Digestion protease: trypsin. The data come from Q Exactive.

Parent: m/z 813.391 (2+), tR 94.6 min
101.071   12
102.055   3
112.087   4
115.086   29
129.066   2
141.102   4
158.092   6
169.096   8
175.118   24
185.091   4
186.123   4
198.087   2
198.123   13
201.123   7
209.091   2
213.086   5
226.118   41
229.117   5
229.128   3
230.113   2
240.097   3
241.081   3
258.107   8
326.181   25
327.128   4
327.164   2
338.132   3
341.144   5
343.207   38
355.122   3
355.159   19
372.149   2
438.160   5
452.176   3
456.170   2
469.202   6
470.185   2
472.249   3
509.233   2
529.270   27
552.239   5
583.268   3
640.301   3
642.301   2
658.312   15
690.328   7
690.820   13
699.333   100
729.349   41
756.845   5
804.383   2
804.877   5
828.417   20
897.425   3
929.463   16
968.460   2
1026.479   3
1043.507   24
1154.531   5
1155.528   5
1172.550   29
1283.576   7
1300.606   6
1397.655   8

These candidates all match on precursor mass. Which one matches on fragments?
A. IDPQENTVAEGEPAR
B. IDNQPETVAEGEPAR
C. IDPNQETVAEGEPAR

(A)
The matched b and y ions number 20 for A, 16 for B and 17 for C.

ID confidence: almost certain
Fragment matches: immonium Q 101.071, immonium E 102.055, immonium R-NH3 112.087, PA-CO internal 141.102, y(1)-NH3+ 158.092, PA internal 169.096, y(1)+ 175.118, DP-CO internal 185.091, PQ-CO internal 198.123, a(2)+ 201.123, DP internal 213.086, PQ internal 226.118, b(2)+ 229.117, y(2)-NH3+ 229.128, QE-CO internal 230.113, QE-H2O internal 240.097, QE internal 258.107, y(3)-NH3+ 326.181, DPQ internal 341.144, y(3)+ 343.207, PQE internal 355.159, QEN internal 372.149, PQEN internal 469.202, DPQE internal 470.185, y(4)+ 472.249, y(5)+ 529.270, b(5)+ 583.268, y(6)-H2O+ 640.301, y(6)+ 658.312, y(13)-H2O++ 690.328, y(13)-NH3++ 690.820, y(13)++ 699.333, y(7)+ 729.349, y(14)++ 756.845, p-H2O++ 804.383, p-NH3++ 804.877, y(8)+ 828.417, b(8)+ 897.425, y(9)+ 929.463, b(9)+ 968.460, y(10)-NH3+ 1026.479, y(10)+ 1043.507, b(11)+ 1154.531, y(11)-NH3+ 1155.528, y(11)+ 1172.550, b(12)+ 1283.576, y(12)+ 1300.606, y(13)+ 1397.655